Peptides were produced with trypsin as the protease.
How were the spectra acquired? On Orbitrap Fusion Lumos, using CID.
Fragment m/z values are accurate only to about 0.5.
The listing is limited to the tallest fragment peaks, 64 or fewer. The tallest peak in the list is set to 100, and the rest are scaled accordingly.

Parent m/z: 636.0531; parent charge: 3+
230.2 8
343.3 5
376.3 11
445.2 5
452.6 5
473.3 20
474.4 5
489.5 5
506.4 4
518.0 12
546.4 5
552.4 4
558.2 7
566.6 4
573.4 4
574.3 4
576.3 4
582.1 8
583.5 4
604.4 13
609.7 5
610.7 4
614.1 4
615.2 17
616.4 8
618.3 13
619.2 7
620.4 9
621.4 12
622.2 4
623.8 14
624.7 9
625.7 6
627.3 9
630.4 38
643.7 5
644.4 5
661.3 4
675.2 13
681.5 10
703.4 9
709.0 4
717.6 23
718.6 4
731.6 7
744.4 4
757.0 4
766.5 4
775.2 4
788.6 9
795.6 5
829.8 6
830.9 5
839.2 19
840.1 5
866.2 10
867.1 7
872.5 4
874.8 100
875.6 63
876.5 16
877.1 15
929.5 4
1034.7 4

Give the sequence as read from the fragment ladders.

The uncharged mass of the precursor at m/z 636.0531 (3+) is 1905.137 Da.

y ions in order from the C-terminus, measured from water plus a proton (19.018):
y1 376.3: +357.3 = K(+229.16)
y2 473.3: +97.0 = P
y3 620.4: +147.1 = F
y5 1034.7: +414.3 = a gap (could be G + K(+229.16), in either order)
From: last y ion; to: whole peptide (MH+); difference: 871.4 = a gap, left open

b ions: N-terminus first, starting mass one proton (1.007):
b2 445.2: +444.2 = a gap (could be N + T, or Q + S, after taking off the terminal +229.16, in either order)
b3 558.2: +113.0 = L/I
b4 744.4: +186.2 = W
b5 872.5: +128.1 = Q
b6 929.5: +57.0 = G

The complement of y 620.4 lies 357.3 from b 929.5: K(+229.16)

Reading, N- to C-terminus: [444.2 Da]LWQGK(tmt)FPK(tmt) (unresolved stretches are given as masses). L is written for L/I.

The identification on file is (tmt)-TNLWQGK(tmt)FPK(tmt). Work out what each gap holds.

- (tmt)-TN: calculated 444.254, observed 444.2
Calculated mass 1905.144 Da; observed 1905.137 Da.

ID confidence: 0.99
Assigned peaks: prec-H2O³⁺ 630.4, b8²⁺ 717.6, y2 473.3, y7²⁺ 675.2, y5²⁺ 518.0, y1 376.3, y3 620.4, y9²⁺ 788.6, y6²⁺ 582.1, y8²⁺ 731.6, b3 558.2, b2 445.2, y2 isotope 474.4, b6 929.5, b4 744.4, b5 872.5, y5 1034.7